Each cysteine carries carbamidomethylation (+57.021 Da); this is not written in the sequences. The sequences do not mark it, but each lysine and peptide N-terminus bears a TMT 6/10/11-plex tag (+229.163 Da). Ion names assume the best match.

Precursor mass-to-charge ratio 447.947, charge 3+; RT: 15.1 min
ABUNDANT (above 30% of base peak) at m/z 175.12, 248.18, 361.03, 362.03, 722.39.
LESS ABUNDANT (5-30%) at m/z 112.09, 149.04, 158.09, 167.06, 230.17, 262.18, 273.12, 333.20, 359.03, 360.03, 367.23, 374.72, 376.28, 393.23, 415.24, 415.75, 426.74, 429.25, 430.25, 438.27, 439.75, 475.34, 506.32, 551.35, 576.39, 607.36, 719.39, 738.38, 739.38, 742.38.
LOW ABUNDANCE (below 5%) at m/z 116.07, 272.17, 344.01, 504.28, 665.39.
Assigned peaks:
376.28	y1 +K
475.34	y2 +V
576.39	y3 +T
367.23	b1 +H
438.27	b2 +A
551.35	b3 +I
665.39	b4 +N
333.20	b4^2
374.72	b5-H2O^2
230.17	intact tag
Peptide candidates:
1. HAINTTVK (99%)
Modified residues: only the fixed ones; Chemical formula: C54[13C]8H106N14[15N]2O16; Calculated monoisotopic mass: 1340.8182 Da; Explained intensity: 23%; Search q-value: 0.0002

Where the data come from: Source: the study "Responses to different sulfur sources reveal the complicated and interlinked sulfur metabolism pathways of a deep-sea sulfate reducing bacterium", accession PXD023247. The sample under study is from Oceanidesulfovibrio marinus. The sample: run type: fraction series; strain: CS1; material: cells. The proteins underwent trypsin digestion. Fragmentation: HCD; instrument: Q Exactive Plus.